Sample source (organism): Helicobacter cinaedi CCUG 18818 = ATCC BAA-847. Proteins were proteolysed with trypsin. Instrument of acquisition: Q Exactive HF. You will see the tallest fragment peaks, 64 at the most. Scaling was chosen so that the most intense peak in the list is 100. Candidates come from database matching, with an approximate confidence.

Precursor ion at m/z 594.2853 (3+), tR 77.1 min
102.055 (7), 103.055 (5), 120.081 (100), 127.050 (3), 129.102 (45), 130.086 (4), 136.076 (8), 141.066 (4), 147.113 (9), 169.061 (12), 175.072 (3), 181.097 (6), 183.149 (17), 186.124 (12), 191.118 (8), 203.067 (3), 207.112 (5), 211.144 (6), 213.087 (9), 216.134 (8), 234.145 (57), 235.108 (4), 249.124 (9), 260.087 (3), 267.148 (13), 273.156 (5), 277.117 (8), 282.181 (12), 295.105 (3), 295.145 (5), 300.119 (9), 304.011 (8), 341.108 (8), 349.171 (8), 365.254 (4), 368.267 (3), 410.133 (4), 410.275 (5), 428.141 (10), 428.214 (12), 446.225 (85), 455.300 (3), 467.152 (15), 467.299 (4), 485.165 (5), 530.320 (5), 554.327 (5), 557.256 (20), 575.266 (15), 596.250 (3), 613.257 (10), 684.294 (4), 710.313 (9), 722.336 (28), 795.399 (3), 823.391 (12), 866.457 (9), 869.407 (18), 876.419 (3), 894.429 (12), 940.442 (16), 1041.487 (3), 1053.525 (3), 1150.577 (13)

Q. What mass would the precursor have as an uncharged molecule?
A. 1779.834 Da; that is (m/z − 1.00728) times 3.

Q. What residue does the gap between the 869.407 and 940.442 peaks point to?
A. The interval measures 71.035 and matches alanine (A), residue mass 71.037.

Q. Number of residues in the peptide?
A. Number of residues: 17.

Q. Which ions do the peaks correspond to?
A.
- 147.113: y1+
- 234.145: y2+
- 349.171: y3+
- 446.225: y4+
- 575.266: y5+
- 722.336: y6+
- 869.407: y7+
- 940.442: y8+
- 1053.525: y9+
- 1150.577: y10+
- 129.102: y1-H2O+
- 130.086: y1-NH3+
- 216.134: y2-H2O+
- 428.214: y4-H2O+
- 557.256: y5-H2O+
- 169.061: b2-H2O+
- 341.108: b4-H2O+
- 428.141: b5-H2O+
- 485.165: b6-H2O+
- 613.257: b7-H2O+
- 710.313: b8-H2O+
- 823.391: b9-H2O+
- 894.429: b10-H2O+
- 102.055: a1+
- 175.072: int DS-CO
- 183.149: int PI-CO
- 186.124: int GK
- 203.067: int DS
- 211.144: int PI
- 213.087: int PD
- 249.124: int FE-CO
- 260.087: int GDS
- 267.148: int FF-CO
- 273.156: int SGK
- 277.117: int FE
- 282.181: int PIA
- 295.145: int FF
- 300.119: int PDS
- 410.275: int KPIA
- 120.081: immonium F

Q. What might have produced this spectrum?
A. EGGDSGKPIAFFEPDSK
Probability correct: 99%
Could also be: n/a

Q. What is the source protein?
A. Iron-sulfur cluster carrier protein (HCCG_01685, A0ABN0BBY4), residues 315 to 331; the same sequence is also encoded elsewhere (other genes: 1).

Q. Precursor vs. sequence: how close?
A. By calculation the m/z is 594.2845, which means an error of +1.4 ppm.

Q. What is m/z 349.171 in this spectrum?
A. That's y3+ at m/z 349.171, in other words the last 3 residues (DSK), charge 1+.

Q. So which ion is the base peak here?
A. m/z 120.081 = immonium F; the immonium ion of phenylalanine.